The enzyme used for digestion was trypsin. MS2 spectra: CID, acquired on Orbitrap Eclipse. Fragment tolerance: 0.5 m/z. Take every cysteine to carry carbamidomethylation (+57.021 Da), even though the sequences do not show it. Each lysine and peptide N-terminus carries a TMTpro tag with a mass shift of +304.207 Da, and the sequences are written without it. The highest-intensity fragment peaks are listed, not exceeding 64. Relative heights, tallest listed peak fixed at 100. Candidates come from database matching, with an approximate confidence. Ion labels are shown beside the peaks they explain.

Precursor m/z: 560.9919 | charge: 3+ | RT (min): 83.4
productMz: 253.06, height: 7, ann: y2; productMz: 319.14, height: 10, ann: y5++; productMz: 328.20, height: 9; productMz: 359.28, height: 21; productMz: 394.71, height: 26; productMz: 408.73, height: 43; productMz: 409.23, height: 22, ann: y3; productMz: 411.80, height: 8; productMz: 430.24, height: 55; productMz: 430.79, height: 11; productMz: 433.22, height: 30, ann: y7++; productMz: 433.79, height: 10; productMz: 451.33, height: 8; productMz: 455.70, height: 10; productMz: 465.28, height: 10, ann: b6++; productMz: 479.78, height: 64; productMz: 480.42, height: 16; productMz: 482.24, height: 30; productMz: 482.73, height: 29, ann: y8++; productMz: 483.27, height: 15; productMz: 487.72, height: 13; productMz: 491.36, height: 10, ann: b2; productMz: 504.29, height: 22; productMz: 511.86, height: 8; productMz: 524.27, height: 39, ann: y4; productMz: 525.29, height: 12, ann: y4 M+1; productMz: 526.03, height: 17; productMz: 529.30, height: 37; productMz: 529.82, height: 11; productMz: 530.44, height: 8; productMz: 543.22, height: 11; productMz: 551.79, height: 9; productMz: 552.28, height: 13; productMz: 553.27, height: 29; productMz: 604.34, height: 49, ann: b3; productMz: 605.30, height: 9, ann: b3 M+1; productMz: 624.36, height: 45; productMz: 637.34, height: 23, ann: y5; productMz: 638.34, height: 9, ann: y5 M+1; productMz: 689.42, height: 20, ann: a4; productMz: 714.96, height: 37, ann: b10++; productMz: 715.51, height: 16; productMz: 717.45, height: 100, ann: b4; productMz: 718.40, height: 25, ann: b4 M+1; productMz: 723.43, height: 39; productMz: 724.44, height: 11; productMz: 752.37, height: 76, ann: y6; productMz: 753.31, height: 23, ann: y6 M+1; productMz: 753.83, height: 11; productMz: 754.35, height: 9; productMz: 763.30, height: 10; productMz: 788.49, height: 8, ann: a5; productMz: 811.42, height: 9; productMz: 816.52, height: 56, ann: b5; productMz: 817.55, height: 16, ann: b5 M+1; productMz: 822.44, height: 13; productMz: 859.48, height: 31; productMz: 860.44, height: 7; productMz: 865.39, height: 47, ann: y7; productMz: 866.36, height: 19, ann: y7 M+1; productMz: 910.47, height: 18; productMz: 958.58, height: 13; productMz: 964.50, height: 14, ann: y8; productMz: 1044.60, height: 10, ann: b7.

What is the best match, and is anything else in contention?
#1 ADLIVLDLDRPH [0.99]

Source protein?
S-adenosylhomocysteine deaminase, Methylthioadenosine deaminase (KY5_1475, A0A291Q4R5), residues 379 to 390.